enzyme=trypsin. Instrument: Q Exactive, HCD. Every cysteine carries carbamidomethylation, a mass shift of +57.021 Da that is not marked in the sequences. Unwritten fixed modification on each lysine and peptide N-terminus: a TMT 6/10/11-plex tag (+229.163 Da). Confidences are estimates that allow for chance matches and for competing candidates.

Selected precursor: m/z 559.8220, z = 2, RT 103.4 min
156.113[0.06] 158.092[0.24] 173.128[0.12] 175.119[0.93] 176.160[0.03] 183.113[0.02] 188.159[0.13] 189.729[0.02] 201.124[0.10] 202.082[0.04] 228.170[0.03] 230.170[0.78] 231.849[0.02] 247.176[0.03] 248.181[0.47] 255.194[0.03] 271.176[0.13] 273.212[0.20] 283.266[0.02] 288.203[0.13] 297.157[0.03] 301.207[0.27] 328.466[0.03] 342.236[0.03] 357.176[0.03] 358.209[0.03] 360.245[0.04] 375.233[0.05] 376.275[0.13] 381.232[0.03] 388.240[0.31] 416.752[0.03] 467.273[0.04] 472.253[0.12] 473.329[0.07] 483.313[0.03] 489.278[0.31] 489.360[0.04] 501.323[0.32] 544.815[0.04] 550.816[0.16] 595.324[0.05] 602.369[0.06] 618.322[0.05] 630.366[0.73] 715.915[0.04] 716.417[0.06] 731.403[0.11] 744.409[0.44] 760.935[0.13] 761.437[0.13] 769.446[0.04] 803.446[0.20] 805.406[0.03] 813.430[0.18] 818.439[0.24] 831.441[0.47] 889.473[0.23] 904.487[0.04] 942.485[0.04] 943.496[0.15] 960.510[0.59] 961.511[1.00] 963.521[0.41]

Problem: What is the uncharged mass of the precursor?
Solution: It comes to 1117.629 Da, via (m/z − 1.00728) × 2.

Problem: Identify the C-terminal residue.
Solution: Arginine, symbol R.

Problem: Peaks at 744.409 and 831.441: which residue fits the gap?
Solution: The spacing of 87.032 matches serine (S), whose residue mass is 87.032.

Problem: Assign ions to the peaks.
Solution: 175.119: y1, 288.203: y2, 375.233: y3, 489.278: y4, 618.322: y5, 731.403: y6, 818.439: y7, 301.207: b1, 388.240: b2, 501.323: b3, 630.366: b4, 744.409: b5, 831.441: b6, 158.092: y1-NH3, 271.176: y2-NH3, 358.209: y3-NH3, 472.253: y4-NH3, 483.313: b3-H2O, 813.430: b6-H2O, 273.212: a1, 360.245: a2, 473.329: a3, 602.369: a4, 716.417: a5, 803.446: a6, 550.816: precursor-H2O^2, 173.128: internal SL-CO, 183.113: internal SL-H2O, 201.124: internal SL, 202.082: internal NS, 357.176: internal LEN, 230.170: intact tag

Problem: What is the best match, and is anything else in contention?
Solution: ASLENSLR (confident)

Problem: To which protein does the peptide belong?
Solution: Keratin, type I cytoskeletal 18 (KRT18, P05783), residues 318 to 325.

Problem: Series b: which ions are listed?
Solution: b1, b2, b3, b4, b5 and b6.